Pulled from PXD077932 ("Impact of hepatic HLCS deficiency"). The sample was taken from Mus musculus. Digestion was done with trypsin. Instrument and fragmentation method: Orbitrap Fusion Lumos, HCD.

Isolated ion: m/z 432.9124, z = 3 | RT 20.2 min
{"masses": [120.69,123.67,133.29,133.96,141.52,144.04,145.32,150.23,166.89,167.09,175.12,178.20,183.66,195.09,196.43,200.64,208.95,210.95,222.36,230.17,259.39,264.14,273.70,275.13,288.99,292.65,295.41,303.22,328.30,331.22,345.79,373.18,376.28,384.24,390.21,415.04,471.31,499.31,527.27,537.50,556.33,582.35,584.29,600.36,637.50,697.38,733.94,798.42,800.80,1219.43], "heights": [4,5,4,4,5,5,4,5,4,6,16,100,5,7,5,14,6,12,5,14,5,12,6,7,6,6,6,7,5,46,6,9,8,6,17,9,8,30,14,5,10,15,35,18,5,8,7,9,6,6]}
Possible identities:
#1 (tmt)-TPATLGHNTR (prob. 99%)
Mods: a TMT 6/10/11-plex tag on the N-terminus
Elemental formula: C52[13C]4H94N17[15N]O17
Monoisotopic mass: 1295.7149 Da
Matched intensity: 49%
Backbone bonds with an ion: 7 of 9
Neutral mass: 1295.715 Da
Peak assignments: y1 (175.12), y3 (390.21), y4 (527.27), y4(2+) (264.14), y5 (584.29), y5(2+) (292.65), y6 (697.38), y7 (798.42), b1 (331.22), b3 (499.31), b4 (600.36), y3-NH3 (373.18), b4-H2O (582.35), a1 (303.22), a3 (471.31), internal GH-CO (167.09), internal GH (195.09), intact tag (230.17)